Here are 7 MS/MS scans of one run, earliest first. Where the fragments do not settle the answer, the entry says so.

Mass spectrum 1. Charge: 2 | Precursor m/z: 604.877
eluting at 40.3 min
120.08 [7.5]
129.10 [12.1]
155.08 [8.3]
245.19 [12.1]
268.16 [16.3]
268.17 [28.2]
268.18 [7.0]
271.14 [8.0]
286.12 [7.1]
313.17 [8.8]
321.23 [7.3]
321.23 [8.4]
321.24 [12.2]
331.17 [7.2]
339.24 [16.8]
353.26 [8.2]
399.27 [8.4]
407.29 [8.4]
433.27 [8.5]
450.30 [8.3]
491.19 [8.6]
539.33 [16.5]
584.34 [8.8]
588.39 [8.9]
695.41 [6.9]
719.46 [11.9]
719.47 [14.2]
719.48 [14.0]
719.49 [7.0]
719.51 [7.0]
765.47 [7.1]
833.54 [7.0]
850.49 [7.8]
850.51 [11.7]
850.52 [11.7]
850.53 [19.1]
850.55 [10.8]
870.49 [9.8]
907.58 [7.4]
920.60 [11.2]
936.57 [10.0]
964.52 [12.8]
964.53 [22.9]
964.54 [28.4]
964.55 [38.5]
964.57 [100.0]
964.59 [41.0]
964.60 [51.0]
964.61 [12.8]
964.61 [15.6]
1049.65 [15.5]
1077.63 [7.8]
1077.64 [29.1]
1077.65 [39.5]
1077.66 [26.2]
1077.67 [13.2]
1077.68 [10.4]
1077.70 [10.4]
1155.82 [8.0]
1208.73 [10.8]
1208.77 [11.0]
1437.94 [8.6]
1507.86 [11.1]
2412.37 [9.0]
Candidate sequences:
#1 KPLPGIIMGGIL (fairly confident, 90%)
Mods: none
Source protein: Transmembrane 9 superfamily member 2 (TM9SF2, Q99805)
Residues: 519-530
Matched peaks: {"245.19": "y_2", "321.23": "b_3-H2O", "339.24": "b_3", "539.33": "b_11++", "588.39": "b_6-H2O", "719.48": "b_7", "850.52": "b_8", "870.49": "y_9", "936.57": "a_10", "964.57": "b_10", "1049.65": "a_11", "1077.65": "b_11"}

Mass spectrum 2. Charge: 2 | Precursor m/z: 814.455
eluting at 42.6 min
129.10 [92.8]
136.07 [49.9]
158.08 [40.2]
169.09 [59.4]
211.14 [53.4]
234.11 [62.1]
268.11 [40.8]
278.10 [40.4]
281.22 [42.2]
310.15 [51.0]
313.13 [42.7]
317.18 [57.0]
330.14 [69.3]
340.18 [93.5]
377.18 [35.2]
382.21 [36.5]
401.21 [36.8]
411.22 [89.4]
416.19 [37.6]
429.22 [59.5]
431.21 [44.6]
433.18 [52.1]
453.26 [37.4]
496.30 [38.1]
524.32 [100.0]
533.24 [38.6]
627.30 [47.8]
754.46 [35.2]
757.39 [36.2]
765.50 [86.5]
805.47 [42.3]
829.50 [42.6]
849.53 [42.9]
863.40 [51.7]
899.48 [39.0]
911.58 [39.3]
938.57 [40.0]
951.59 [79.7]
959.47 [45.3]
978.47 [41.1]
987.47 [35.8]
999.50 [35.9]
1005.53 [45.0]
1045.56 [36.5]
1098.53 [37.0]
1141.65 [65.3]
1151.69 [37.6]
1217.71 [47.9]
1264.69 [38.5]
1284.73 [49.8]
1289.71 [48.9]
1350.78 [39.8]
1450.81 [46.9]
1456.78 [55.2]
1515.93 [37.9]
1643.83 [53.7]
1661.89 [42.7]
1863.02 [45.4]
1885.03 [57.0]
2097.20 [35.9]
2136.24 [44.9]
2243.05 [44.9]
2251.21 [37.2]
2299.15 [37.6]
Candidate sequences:
#1 APLEIVSKLLSENTN (fairly confident, 90%)
Mods: none
Source protein: C-Maf-inducing protein (CMIP, Q8IY22)
Residues: 202-216
Matched peaks: {"234.11": "y_2", "330.14": "y_3-H2O", "411.22": "b_4", "524.32": "b_10-NH3++", "951.59": "b_9", "1005.53": "y_9", "1151.69": "b_11"}

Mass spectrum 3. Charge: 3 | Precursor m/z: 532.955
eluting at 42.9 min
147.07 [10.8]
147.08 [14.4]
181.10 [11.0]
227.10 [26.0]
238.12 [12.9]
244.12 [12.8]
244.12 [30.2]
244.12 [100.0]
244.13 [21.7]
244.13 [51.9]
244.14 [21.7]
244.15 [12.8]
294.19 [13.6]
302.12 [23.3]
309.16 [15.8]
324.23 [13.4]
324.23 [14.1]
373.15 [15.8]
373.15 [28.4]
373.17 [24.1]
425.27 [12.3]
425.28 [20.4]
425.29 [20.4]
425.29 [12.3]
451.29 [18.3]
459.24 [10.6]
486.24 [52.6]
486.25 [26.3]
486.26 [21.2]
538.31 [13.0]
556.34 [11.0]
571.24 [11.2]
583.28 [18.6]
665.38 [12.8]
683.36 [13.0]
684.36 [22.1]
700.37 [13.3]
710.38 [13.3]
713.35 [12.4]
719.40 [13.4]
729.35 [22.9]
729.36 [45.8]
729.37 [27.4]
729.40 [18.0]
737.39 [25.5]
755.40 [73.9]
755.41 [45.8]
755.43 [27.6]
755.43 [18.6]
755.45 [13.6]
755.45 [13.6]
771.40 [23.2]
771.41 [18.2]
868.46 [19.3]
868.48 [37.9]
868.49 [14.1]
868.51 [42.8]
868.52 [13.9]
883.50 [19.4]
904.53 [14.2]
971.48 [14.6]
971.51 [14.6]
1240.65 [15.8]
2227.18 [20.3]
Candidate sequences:
#1 TPLLMQALPM[Oxidation]GALPQ (fairly confident, 90%)
Mods: oxidation on M10
Source protein: HLA class II histocompatibility antigen gamma chain (CD74, P04233)
Residues: 111-125
Matched peaks: {"147.08": "y_1", "181.10": "b_2-H2O", "227.10": "y_2-NH3", "244.13": "y_2", "425.27": "b_4", "538.31": "b_5-H2O", "729.36": "y_7", "755.41": "b_7", "868.49": "b_8", "1240.65": "b_12"}

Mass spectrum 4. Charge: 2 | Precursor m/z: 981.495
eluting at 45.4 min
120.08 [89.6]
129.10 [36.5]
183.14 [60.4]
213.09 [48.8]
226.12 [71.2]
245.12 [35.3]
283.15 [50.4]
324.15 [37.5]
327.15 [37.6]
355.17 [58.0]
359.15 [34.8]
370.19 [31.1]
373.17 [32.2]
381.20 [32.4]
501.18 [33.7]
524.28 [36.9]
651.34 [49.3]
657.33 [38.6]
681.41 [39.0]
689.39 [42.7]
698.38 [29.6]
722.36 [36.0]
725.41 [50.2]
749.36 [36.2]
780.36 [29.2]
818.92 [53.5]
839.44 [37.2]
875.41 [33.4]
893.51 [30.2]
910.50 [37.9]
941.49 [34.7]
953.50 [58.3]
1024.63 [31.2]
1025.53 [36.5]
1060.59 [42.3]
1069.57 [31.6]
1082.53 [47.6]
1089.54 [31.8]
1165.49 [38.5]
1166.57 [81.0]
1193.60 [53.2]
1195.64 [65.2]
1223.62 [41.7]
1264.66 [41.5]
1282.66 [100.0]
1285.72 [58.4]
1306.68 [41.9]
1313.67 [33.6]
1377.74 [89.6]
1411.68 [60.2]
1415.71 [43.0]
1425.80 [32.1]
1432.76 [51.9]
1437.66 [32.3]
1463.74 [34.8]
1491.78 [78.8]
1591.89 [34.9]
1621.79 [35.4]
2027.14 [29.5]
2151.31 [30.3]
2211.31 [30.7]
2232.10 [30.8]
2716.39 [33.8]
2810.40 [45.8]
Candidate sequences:
#1 LPDPQESIQRAAANFFSA (fairly confident, 90%)
Mods: none
Source protein: Serotransferrin (TF, Q29443)
Residues: 157-174
Matched peaks: {"120.08": "imm. F", "749.36": "b_7-H2O", "780.36": "y_8-H2O", "818.92": "y_15++", "1082.53": "y_10", "1195.64": "y_11", "1264.66": "y_12-H2O", "1282.66": "y_12", "1306.68": "b_12", "1377.74": "b_13", "1411.68": "y_13", "1491.78": "b_14", "1621.79": "b_15-NH3"}

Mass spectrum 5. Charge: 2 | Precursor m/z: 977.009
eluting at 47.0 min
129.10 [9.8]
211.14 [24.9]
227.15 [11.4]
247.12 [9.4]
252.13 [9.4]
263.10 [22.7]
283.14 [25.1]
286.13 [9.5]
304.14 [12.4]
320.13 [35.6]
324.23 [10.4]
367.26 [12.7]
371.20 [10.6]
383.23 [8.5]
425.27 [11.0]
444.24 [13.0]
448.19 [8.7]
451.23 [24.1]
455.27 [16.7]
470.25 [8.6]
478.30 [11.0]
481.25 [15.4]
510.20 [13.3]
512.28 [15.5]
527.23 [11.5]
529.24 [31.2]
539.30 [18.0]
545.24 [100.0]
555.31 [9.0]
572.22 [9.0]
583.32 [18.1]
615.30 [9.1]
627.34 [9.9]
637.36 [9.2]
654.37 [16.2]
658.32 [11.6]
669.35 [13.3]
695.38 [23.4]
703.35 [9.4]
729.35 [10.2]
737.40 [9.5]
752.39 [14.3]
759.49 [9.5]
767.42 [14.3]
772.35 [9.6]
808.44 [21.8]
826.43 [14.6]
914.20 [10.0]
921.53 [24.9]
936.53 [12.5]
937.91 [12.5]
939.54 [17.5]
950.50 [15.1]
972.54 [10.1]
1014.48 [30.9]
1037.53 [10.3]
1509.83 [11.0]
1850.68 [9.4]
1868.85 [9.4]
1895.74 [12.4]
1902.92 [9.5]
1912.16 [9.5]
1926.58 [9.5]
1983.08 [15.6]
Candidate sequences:
#1 ATPLLMQALPMGALPQGPM[Oxidation] (fairly confident, 90%)
Mods: oxidation on M19
Source protein: HLA class II histocompatibility antigen gamma chain (CD74, P04233)
Residues: 110-128
Matched peaks: {"252.13": "b_3-H2O", "263.10": "y_2", "283.14": "PQG internal", "320.13": "y_3", "324.23": "PLL internal", "383.23": "b_4", "448.19": "y_4", "455.27": "PLLM internal", "478.30": "b_5-H2O", "545.24": "y_5", "654.37": "PLLMQA internal", "658.32": "y_6", "729.35": "y_7", "737.40": "b_7-H2O", "808.44": "b_8-H2O", "921.53": "b_9-H2O", "939.54": "b_9", "1014.48": "y_10"}

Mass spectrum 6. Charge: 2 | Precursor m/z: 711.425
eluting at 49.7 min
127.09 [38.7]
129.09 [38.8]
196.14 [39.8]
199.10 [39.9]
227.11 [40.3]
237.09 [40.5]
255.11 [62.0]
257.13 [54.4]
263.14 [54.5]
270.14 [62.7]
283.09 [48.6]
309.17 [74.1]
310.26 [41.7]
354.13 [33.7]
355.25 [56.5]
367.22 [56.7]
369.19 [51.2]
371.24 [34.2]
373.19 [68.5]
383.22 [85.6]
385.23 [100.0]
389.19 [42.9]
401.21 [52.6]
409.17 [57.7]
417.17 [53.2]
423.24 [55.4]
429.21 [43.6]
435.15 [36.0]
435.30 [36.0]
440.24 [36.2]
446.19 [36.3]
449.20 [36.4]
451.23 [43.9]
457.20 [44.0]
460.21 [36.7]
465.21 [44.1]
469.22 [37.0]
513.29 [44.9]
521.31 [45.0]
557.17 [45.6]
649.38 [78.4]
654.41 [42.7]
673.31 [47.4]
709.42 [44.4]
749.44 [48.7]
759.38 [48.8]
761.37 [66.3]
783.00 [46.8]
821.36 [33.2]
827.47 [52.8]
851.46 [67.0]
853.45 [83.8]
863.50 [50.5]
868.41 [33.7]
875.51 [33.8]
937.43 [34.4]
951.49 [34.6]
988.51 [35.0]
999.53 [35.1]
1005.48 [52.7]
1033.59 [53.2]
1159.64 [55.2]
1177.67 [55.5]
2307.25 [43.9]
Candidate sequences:
#1 GPVPTAIIGGVAGSIL (tentative, 50%)
Matched peaks: {"127.09": "a_2", "371.24": "y_4-H2O", "749.44": "b_8", "863.50": "b_10", "1033.59": "b_12", "1159.64": "b_14-H2O", "1177.67": "b_14"}

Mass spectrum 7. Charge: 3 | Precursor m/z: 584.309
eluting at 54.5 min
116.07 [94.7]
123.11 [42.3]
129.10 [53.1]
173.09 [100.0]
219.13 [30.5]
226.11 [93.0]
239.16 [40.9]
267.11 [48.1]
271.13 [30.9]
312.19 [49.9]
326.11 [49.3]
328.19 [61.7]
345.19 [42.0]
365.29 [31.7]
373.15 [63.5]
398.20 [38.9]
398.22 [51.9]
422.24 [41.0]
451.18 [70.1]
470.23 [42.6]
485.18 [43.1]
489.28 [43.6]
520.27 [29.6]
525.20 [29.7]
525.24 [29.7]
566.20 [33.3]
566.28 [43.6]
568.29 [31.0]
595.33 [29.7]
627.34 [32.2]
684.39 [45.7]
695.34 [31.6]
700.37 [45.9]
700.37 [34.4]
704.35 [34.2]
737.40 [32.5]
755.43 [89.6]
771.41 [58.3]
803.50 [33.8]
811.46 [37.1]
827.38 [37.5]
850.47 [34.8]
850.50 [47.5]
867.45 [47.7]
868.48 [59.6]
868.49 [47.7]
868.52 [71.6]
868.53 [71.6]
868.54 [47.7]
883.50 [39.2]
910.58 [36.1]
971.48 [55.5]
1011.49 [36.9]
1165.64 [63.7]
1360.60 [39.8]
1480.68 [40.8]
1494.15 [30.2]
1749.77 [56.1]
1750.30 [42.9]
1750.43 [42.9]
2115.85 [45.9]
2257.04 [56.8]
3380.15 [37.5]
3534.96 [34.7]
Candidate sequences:
#1 TPLLM[Oxidation]QALPMGALPQGP (tentative, 45%)
#2 TPLLMQALPM[Oxidation]GALPQGP (tentative, 40%)
Source protein: HLA class II histocompatibility antigen gamma chain (CD74, P04233)
Residues: 111-127
Matched peaks, taking the likeliest candidate: {"116.07": "y_1", "312.19": "b_3", "398.20": "y_4", "700.37": "b_6", "771.41": "b_7", "867.45": "y_9"}

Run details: Sampled organism(s): Homo sapiens. Undigested sample; no protease applied. Instrument: TripleTOF 5600.